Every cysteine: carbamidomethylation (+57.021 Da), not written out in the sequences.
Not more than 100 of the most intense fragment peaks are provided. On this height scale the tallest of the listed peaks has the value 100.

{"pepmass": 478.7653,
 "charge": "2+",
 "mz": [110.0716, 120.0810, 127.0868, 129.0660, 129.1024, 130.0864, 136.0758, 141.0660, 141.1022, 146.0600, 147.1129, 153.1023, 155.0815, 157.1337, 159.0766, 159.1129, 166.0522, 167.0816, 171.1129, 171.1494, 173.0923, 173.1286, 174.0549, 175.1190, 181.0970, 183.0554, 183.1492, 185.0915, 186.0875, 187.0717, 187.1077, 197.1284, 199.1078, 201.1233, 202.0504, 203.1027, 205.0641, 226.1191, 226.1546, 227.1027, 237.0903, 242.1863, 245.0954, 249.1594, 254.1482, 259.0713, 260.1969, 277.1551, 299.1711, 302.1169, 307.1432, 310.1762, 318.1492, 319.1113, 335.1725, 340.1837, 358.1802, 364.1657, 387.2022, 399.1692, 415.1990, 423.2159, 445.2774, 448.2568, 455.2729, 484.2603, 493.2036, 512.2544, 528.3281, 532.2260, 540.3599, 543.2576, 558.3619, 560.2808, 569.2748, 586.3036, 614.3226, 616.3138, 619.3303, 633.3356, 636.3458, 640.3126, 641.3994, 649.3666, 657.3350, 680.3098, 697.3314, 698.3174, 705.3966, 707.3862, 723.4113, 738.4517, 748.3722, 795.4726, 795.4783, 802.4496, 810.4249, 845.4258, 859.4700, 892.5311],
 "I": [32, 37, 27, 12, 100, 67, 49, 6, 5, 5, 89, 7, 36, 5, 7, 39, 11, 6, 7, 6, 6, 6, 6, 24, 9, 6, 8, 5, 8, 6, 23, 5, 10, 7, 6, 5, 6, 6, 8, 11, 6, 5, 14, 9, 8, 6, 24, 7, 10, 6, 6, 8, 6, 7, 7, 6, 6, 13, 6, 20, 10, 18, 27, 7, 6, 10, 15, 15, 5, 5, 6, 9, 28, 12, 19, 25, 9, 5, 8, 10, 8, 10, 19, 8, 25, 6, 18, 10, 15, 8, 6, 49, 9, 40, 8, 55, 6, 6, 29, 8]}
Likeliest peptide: PGPM(ox)LGQLK, probability 99%
Modifications: oxidation on M4 | Elemental formula: C42H73N11O12S | Calculated mass: 955.5161 Da | Intensity explained: 52% | Cleavages seen: 8 of 8 | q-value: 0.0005 | Measured neutral mass: 955.516 Da | Residues whose order the peaks leave open: none
Matched peaks:
ion	m/z
a2	127.09
y1-H2O	129.10
y1-NH3	130.09
y1	147.11
b2	155.08
y2-H2O	242.19
y2	260.20
internal LGQ	299.17
internal GPM(ox)	302.12
internal M(ox)LG	318.15
b4-CH4SO	335.17
internal PM(ox)L	358.18
b4	399.17
internal GPM(ox)L	415.20
y4	445.28
b5-CH4SO	448.26
a5	484.26
b5	512.25
internal PM(ox)LGQ	543.26
y5	558.36
b6	569.27
b7-CH4SO	633.34
y6-CH4SO	641.40
b7-NH3	680.31
b7	697.33
y6	705.40
y7-CH4SO	738.45
y8-CH4SO	795.47
y7	802.45
b8	810.42
y8	859.47

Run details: Organisms in this study: Spodoptera frugiperda and Trichoplusia ni. Recorded for this sample: strain: Sf21; material: cells; extract: tryptic peptides, high pH reversed-phase prefractionated; method: MaxQuant Andromeda peak list, HCD FTMS. Protein cleavage by trypsin. Processing: isotope clusters collapsed and converted to charge 1; other peaks left as measured.